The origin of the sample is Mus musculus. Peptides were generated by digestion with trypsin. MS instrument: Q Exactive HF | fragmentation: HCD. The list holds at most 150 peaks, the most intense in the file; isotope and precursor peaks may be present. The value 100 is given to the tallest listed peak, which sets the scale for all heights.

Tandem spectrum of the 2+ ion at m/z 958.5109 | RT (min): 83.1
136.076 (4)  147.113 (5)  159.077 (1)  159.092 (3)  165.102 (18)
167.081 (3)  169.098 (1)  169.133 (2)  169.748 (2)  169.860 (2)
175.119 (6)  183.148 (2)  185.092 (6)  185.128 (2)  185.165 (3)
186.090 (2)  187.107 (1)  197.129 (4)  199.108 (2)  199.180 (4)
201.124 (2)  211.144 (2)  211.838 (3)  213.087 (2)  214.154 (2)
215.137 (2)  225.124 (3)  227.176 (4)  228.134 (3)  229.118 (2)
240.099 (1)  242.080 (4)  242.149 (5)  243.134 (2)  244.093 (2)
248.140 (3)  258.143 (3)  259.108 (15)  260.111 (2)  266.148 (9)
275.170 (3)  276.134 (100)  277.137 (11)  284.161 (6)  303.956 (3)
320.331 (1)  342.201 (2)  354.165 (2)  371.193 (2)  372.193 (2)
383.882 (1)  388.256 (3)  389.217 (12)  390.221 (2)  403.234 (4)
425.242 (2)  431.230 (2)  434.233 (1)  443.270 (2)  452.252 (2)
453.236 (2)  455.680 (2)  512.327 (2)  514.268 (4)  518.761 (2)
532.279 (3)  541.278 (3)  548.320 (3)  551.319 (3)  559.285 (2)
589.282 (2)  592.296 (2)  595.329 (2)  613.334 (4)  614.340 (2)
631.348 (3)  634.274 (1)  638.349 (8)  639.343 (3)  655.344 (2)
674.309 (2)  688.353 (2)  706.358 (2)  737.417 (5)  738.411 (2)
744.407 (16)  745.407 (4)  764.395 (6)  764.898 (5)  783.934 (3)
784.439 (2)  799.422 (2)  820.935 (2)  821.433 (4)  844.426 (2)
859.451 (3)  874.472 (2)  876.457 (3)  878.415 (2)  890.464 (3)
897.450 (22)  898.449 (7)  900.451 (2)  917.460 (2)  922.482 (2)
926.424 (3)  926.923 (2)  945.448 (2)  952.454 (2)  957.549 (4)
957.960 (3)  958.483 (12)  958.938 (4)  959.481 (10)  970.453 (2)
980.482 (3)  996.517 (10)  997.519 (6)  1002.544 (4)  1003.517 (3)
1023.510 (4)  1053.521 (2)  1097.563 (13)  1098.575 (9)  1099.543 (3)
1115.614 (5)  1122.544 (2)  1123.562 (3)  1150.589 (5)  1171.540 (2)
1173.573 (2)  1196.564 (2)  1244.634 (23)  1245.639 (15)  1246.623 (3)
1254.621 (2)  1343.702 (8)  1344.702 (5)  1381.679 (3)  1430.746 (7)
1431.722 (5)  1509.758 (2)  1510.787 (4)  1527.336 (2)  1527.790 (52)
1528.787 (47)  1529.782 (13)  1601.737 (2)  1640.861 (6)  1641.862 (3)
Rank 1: FQIPSVFTVC[+57.0215]VSYLQK, 90%
Formula: C90H138N20O24S
Share of listed intensity explained: 63%
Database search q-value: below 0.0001
Protein: Kelch-like protein 41 (Klhl41, A2AUC9)
Residues: 113-128
Taxon: Mus musculus
Order not fixed by the main ion series: F1-Q2
Assignments:
ion	m/z
imm Y	136.076
y1	147.113
int. PS-18	167.081
int. SV-18	169.098
int. IP-28	183.148
int. PS	185.092
int. SV	187.107
int. TV	201.124
int. IP	211.144
int. QI-28	214.154
int. QI	242.149
a2	248.140
y2-17	258.143
b2-17	259.108
b2-17+i	260.111
int. PSV-18	266.148
y2	275.170
b2	276.134
b2+i	277.137
int. PSV	284.161
b3-17	372.193
y3	388.256
b3	389.217
b3+i	390.221
int. PSVF	431.230
int. PSVFT	532.279
y4	551.319
int. PSVFTV	631.348
y5	638.349
b6-17	655.344
y6	737.417
y13^2	764.395
y13^2+i	764.898
y14^2	820.935
y14^2+i	821.433
y15-17^2	876.457
y7	897.450
y7+i	898.449
y8	996.517
y8+i	997.519
y9	1097.563
y9+i	1098.575
y10	1244.634
y10+i	1245.639
y11	1343.702
y11+i	1344.702
y12	1430.746
y13	1527.790
y13+i	1528.787
y13+2i	1529.782
y14	1640.861
y14+i	1641.862